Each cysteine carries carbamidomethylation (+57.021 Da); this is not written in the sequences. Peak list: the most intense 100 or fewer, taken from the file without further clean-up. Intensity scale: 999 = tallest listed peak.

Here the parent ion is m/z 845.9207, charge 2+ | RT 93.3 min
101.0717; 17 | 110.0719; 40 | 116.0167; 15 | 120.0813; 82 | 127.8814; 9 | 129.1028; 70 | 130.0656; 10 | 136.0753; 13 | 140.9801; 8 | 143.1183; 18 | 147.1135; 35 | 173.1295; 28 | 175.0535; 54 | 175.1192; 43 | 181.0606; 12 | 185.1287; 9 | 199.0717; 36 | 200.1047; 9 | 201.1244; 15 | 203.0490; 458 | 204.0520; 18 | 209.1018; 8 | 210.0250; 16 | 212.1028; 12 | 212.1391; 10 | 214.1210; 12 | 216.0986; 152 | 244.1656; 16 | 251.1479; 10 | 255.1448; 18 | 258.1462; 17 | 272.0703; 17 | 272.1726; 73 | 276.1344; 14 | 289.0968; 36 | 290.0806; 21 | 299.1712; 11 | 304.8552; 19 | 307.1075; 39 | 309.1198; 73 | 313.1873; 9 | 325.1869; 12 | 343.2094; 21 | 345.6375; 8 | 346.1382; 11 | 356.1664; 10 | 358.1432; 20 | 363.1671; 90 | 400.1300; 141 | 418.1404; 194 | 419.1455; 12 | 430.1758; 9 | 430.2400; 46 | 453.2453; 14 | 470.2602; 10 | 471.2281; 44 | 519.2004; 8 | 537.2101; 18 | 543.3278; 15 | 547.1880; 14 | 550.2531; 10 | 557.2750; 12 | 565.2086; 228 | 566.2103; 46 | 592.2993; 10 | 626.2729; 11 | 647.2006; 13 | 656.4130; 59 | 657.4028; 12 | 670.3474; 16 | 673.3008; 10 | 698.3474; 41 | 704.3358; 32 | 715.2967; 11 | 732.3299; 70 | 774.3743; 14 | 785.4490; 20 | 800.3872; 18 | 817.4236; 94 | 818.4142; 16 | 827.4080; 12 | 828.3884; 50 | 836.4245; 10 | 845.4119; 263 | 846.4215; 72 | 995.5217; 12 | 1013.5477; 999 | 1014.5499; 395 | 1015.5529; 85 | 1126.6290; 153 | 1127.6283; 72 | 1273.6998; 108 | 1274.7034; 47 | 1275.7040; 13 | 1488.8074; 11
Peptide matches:
1. (ac)-CSQFIPMEIISAPR (confidence 99%)
Theoretical neutral mass: 1689.8218 Da
Error: +3.0 ppm
Cleavages seen: 12 of 13
From protein: Cytosolic 10-formyltetrahydrofolate dehydrogenase (ALDH1L1, O75891)
Protein's organism: Homo sapiens
Interpreted peaks:
m/z 1013.5477: y_9
m/z 203.0490: b_1
m/z 1014.5499: y_9+i
m/z 565.2086: b_4
m/z 418.1404: b_3
m/z 1126.6290: y_10
m/z 216.0986: SQ internal
m/z 400.1300: b_3-H2O
m/z 1273.6998: y_11
m/z 363.1671: SQF internal
m/z 1015.5529: y_9+2i
m/z 120.0813: imm F
m/z 272.1726: y_2
m/z 1127.6283: y_10+i
m/z 656.4130: y_6
m/z 175.0535: a_1
m/z 1274.7034: y_11+i
m/z 430.2400: y_4
m/z 566.2103: b_4+i
m/z 471.2281: IPME internal
m/z 175.1192: y_1
m/z 173.1295: IS-CO internal
m/z 343.2094: y_3
m/z 290.0806: b_2
m/z 785.4490: y_7
m/z 358.1432: PME internal
m/z 255.1448: y_2-NH3
m/z 204.0520: b_1+i
m/z 537.2101: a_4
m/z 101.0717: imm Q
m/z 272.0703: b_2-H2O
m/z 543.3278: y_5
m/z 201.1244: IS internal
m/z 276.1344: QF internal
m/z 1275.7040: y_11+2i
m/z 419.1455: b_3+i

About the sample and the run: Sample: Homo sapiens. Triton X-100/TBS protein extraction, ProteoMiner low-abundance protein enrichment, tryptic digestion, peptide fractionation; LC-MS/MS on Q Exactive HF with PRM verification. Sample details: material: liver tissue; method: LC-MS/MS, Q Exactive HF. Precursor fragmentation: HCD.